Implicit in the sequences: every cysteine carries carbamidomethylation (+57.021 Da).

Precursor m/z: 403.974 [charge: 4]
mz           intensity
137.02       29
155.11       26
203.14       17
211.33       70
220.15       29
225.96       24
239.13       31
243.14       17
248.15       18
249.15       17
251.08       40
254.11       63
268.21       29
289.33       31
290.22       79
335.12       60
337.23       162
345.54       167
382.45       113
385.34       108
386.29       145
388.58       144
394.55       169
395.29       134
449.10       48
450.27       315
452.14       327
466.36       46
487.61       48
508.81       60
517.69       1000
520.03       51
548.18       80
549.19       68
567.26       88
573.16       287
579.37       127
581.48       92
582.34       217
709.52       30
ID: R[+10.0083]VAIEMASPLGWHK[+8.0142]
Chance of being right: 0.99
Elemental formula: C60[13C]12H115N15[15N]6O18S
Explained intensity: 59%
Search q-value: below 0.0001
Species: Staphylococcus aureus
Stretches of unproven order: R1-A3, A7-L10, G11-H13
Fragment assignments: 517.69 = y9++, 452.14 = y8++, 450.27 = b4, 582.34 = y10++, 345.54 = y9+++, 337.23 = b3, 388.58 = y10+++, 579.37 = b5, 382.45 = b7-H2O++, 290.22 = b5++, 268.21 = y4++, 155.11 = y1

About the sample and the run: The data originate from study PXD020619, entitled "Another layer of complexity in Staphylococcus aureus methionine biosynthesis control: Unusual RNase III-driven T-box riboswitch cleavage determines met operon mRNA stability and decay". The material is from Staphylococcus aureus subsp. aureus str. Newman. Protease for the digest: trypsin. The fragment scans are low resolution (about ±0.5 m/z).